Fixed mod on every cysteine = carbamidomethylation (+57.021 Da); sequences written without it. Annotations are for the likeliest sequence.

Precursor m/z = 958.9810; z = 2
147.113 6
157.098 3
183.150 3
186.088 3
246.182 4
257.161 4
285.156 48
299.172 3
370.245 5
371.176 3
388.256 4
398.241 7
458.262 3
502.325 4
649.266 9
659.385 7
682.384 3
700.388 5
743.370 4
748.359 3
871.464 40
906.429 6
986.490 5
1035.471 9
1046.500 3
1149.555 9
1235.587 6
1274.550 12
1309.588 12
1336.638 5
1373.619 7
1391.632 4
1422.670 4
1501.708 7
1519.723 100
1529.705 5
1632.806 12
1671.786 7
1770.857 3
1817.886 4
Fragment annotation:
y1: 147.113
b2: 157.098
int GQ: 186.088
y2: 246.182
a3: 257.161
b3: 285.156
int GQL: 299.172
y4-H2O: 370.245
int PIC: 371.176
y4: 388.256
b4: 398.241
int PICYD: 649.266
y6: 659.385
y8: 871.464
y9: 986.490
b9: 1046.500
y10: 1149.555
y11: 1309.588
y12: 1422.670
y13-H2O: 1501.708
y13: 1519.723
b13: 1529.705
y14: 1632.806
b15: 1671.786
b16: 1770.857
y16: 1817.886
Peptide candidates:
  VGQLPICYDPDRDAAVK [99%]
Modifications: only the fixed ones | Chemical formula: C83H133N23O27S | Monoisotopic mass: 1915.9462 Da | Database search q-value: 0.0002 | From protein: F420-dependent glucose-6-phosphate dehydrogenase (fgd2, A0ABY3YS27) | Residues whose order the peaks leave open: P10-D11, R12-D13

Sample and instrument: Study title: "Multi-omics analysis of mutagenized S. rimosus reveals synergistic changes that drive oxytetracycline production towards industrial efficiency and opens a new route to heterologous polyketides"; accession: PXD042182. The sample comes from Streptomyces rimosus subsp. rimosus. The sample: material: cells. enzyme=trypsin. Instrument | Q Exactive HF. Multiply charged fragments may be listed at their singly charged m/z, since the data were charge-deconvoluted.